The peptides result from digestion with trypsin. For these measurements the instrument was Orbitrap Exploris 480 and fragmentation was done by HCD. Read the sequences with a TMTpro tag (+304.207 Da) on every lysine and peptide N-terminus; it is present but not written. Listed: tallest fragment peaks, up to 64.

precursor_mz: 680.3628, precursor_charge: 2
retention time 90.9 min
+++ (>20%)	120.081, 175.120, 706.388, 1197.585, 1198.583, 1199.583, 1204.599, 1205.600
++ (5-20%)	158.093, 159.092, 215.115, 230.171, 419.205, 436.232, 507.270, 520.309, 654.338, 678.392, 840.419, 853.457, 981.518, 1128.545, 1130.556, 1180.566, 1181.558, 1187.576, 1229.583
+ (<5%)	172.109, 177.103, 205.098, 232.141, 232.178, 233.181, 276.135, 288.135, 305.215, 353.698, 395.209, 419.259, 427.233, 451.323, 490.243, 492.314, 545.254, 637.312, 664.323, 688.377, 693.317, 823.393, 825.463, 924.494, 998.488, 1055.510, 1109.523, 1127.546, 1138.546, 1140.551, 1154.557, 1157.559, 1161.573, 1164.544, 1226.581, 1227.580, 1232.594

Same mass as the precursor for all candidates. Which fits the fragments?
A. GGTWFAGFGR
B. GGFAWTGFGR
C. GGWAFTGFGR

Select A (GGTWFAGFGR). Ion types: b and y; matched: 13 for A, 7 for B and 7 for C.

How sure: 99%
Marked peaks: F immonium (120.081) | b4 (706.388) | y1 (175.120) | b3 (520.309) | y4 (436.232) | W immonium (159.092) | b5 (853.457) | y1-17 (158.093) | y2-17 (215.115) | y7 (840.419) | b7 (981.518) | y6 (654.338) | y5 (507.270) | a4 (678.392) | y4-17 (419.205) | b6 (924.494) | whole tag (305.215) | y9 (998.488) | y2 (232.141) | y7-17 (823.393) | y6-17 (637.312) | a5 (825.463) | a3 (492.314) | FAG internal (276.135) | y5-17 (490.243) | b4-18 (688.377) | b2 (419.259)